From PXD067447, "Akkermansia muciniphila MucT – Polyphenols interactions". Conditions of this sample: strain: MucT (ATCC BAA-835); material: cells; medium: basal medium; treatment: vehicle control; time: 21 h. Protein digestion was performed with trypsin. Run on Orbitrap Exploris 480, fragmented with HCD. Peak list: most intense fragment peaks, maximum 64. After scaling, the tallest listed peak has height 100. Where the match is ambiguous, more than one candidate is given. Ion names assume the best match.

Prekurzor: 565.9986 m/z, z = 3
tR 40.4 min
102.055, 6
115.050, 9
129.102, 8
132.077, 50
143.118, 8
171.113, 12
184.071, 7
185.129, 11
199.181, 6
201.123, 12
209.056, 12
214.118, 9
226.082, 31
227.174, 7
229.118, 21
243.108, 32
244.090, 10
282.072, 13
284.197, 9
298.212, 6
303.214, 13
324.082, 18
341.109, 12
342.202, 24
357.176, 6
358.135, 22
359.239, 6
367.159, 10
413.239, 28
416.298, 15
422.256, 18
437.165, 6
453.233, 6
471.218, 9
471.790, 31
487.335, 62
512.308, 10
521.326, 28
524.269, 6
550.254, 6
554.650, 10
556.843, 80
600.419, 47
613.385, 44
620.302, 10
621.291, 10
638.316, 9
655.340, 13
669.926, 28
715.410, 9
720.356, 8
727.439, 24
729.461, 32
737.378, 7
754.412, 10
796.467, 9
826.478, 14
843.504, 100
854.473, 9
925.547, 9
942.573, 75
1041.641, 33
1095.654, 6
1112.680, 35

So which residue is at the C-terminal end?
The residue is lysine (K).

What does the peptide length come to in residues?
Number of residues: 15.

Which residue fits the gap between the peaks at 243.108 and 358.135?
Gap: 115.027 | Match: aspartate (D) | Residue mass: 115.027

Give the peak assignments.
y2 303.214 | y3 416.298 | y4 487.335 | y5 600.419 | y6 729.461 | y7 843.504 | y7++ 422.256 | y8 942.573 | y8++ 471.790 | y9 1041.641 | y9++ 521.326 | y10 1112.680 | y10++ 556.843 | y11++ 613.385 | y12++ 669.926 | y13++ 727.439 | b2 243.108 | b3 358.135 | b4 471.218 | b6 655.340 | b7 754.412 | y1-H2O 129.102 | y7-NH3 826.478 | y8-NH3 925.547 | y10-NH3 1095.654 | b2-NH3 226.082 | b3-NH3 341.109 | b6-NH3 638.316 | b7-NH3 737.378 | int(AV-CO) 143.118 | int(AV) 171.113 | int(LA) 185.129 | int(LL-CO) 199.181 | int(DL-CO) 201.123 | int(VN) 214.118 | int(LL) 227.174 | int(DL) 229.118 | int(LAV) 284.197 | int(LLA) 298.212 | int(DLL) 342.202 | int(QDL) 357.176 | int(DLLA) 413.239 | imm. E 102.055

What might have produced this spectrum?
NQDLLAVVNEIAIRK
Posterior probability: 0.99
Close rivals: -

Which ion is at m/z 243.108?
The m/z 243.108 peak is b2, meaning the first 2 residues (NQ), charge 1+.